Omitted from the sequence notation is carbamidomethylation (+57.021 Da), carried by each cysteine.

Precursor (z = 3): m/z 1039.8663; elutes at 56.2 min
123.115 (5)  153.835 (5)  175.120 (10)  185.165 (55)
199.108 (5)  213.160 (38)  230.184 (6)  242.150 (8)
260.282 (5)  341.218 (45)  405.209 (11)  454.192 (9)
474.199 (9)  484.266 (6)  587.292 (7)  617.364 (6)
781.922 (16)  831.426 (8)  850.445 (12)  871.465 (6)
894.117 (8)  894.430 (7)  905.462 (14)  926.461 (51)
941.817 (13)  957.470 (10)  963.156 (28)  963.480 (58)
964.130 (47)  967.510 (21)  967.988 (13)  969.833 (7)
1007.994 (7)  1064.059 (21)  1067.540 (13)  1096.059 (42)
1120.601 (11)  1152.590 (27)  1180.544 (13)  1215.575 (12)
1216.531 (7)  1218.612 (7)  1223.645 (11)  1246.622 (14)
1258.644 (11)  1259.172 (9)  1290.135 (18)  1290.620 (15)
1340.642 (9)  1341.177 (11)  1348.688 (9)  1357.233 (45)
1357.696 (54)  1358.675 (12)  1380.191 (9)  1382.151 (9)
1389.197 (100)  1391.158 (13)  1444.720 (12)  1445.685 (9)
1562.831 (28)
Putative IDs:
* VIQPTSGMIGSLSM[Oxidation]HPELANAHNVIVTER | 99%
Modified residues: oxidation on M14; Chemical formula: C133H221N39O43S2; Monoisotopic mass: 3116.5747 Da; Precursor error: +0.8 ppm; Explained intensity: 48%; Species: Homo sapiens
Marked peaks:
* 1389.197 = y26²⁺
* 185.165 = a2
* 926.461 = y26³⁺
* 341.218 = b3
* 1096.059 = y20²⁺
* 213.160 = b2
* 1562.831 = y14
* 1290.135 = y24²⁺
* 781.922 = y14²⁺
* 1246.622 = y23²⁺
* 1067.540 = y19²⁺
* 1444.720 = y27-NH3²⁺
* 850.445 = y15²⁺
* 405.209 = y3
* 1223.645 = y11
* 175.120 = y1
* 1380.191 = y26-H2O²⁺
* 474.199 = internal-PTSGM
* 1348.688 = b26-NH3²⁺
* 1340.642 = y25²⁺
* 242.150 = internal-IQ
* 484.266 = y8²⁺
* 617.364 = y5
* 199.108 = internal-PT

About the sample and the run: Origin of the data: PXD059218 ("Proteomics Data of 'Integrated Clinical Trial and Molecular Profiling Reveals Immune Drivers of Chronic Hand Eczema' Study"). Organism: Homo sapiens. Sample conditions: material: skin. The peptides come from proteins digested with trypsin. Run on Orbitrap Exploris 480, fragmented with HCD.